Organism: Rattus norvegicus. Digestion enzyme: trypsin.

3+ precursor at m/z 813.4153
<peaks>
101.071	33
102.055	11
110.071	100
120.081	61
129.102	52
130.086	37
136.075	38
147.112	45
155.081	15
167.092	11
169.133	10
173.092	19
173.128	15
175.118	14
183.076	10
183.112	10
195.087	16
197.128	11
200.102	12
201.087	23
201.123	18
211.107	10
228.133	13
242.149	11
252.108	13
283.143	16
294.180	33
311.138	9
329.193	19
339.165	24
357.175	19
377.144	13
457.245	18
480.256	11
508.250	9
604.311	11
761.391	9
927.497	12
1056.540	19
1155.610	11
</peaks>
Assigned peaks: 147.112: y_1 +K, 294.180: y_2 +F, 457.245: y_3 +Y, 604.311: y_4 +F, 201.087: b_2 +EA, 508.250: b_5 +LGH, 129.102: y_1-H2O, 130.086: y_1-NH3, 183.076: b_2-H2O, 761.391: b_8-H2O, 102.055: a_1, 173.092: a_2, 480.256: a_5, 167.092: internal GH-CO, 173.128: internal SI-CO, 183.112: internal SI-H2O, 195.087: internal GH, 200.102: internal AQ, 201.123: internal SI, 228.133: internal LN, 242.149: internal QL, 252.108: internal HN, 283.143: internal FY-CO, 311.138: internal FY, 101.071: immonium Q, 110.071: immonium H, 120.081: immonium F, 136.075: immonium Y
Best hit: EALGHSIAQLNAQHNHIFYFK
Probability: 45%
Alternatives: EALGHSIAQLNAQHNHLFYFK, 45%
Mass alone cannot separate the I and L versions.